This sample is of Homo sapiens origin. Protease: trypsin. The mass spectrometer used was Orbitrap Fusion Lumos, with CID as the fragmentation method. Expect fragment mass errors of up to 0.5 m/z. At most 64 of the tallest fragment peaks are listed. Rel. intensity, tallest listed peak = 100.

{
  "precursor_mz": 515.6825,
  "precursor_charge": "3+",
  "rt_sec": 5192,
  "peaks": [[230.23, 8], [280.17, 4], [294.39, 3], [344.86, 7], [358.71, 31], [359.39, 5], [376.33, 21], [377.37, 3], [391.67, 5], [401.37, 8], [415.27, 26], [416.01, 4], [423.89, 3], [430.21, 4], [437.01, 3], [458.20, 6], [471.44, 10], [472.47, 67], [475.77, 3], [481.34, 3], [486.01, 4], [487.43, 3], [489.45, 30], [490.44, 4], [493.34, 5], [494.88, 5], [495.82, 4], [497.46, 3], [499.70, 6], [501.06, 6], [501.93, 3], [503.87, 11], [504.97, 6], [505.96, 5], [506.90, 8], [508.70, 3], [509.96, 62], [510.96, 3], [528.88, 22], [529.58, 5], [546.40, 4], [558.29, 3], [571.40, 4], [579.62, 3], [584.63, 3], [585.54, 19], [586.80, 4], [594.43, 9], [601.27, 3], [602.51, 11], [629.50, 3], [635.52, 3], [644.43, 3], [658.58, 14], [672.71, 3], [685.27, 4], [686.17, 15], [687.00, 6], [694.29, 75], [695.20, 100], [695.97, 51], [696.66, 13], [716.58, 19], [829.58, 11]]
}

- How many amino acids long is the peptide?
  Residue count: 7.

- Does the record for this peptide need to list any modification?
  The answer is yes: a TMT 6/10/11-plex tag on the N-terminus, a TMT 6/10/11-plex tag on K1 and a TMT 6/10/11-plex tag on K7.

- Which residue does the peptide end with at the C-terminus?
  Lysine [K].

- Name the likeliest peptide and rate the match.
  (tmt)-K(tmt)ELNILK(tmt)
Match confidence: 0.90
Competing matches: (tmt)-EK(tmt)INLLK(tmt), 0.10
More than one sequence is compatible with the scan.

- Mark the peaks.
  358.71 y4++ or b2++; 376.33 y1; 377.37 y1 iso1; 415.27 y5++ or b3++; 472.47 b4++; 489.45 y2; 490.44 y2 iso1; 509.96 precursor-H2O+++; 528.88 b5++; 585.54 b6++ or y3-NH3; 602.51 y3; 716.58 y4 or b2; 829.58 y5 or b3

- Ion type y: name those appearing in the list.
  y1, y2 and y3.